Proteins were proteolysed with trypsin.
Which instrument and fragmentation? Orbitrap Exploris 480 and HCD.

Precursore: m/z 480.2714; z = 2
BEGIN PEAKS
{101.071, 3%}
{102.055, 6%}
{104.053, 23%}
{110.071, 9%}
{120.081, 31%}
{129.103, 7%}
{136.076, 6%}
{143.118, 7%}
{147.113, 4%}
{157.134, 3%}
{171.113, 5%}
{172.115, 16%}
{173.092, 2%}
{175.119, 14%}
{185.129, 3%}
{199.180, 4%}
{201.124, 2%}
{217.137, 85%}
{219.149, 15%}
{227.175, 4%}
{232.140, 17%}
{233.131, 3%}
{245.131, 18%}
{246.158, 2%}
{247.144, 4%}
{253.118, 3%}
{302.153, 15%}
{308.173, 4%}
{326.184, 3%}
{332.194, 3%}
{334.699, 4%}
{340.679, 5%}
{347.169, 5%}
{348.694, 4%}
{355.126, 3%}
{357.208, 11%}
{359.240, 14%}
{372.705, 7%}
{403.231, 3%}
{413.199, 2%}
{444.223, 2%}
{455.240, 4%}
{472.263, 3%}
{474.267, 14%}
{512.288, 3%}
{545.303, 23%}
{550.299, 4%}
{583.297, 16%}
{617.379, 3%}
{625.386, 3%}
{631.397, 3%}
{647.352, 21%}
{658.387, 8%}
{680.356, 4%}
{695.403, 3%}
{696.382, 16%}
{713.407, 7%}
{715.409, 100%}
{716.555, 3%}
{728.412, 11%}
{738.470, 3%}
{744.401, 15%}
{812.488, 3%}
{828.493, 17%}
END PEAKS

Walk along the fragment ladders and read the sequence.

Precursor (2+) at m/z 480.2714: neutral mass 958.528 Da.

Beginning at water plus a proton (19.018), read the y ions from the C-terminus:
y1 175.119: +156.101 = R
y2 246.158: +71.039 = A
y3 359.240: +113.082 = L/I
y4 474.267: +115.027 = D
y5 545.303: +71.036 = A
y6 658.387: +113.084 = L/I
y7 715.409: +57.022 = G
y8 828.493: +113.084 = L/I
The gap from the last y ion to the whole peptide (MH+) is 131.04, which corresponds to M

b ladder, starting at 1.007 for a proton, read from the N-terminus:
b2 245.131: +244.124 = a gap (could be F + P, or L/I + M, in either order)
b3 302.153: +57.022 = G

The matched peptide reads MLGLADLAR and has a calculated mass of 958.527 Da. Caveat: nothing in these steps tells L from I.

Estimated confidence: very strong
Annotation: y7 (715.409), a2 (217.137), imm. M (104.053), y5 (545.303), b2 (245.131), y8 (828.493), b3 (302.153), y1 (175.119), y4 (474.267), y3 (359.240), y6 (658.387), LA internal (185.129), LA-CO internal (157.134), y2 (246.158)
Probably mixed in: GLHFQIPPFAQGK (3+), giving y1 (147.113), b2 (171.113), b3 (308.173), y3 (332.194), y4 (403.231), b4 (455.240), y5 (550.299), b5 (583.297), y6 (647.352), b6 (696.382), y7 (744.401)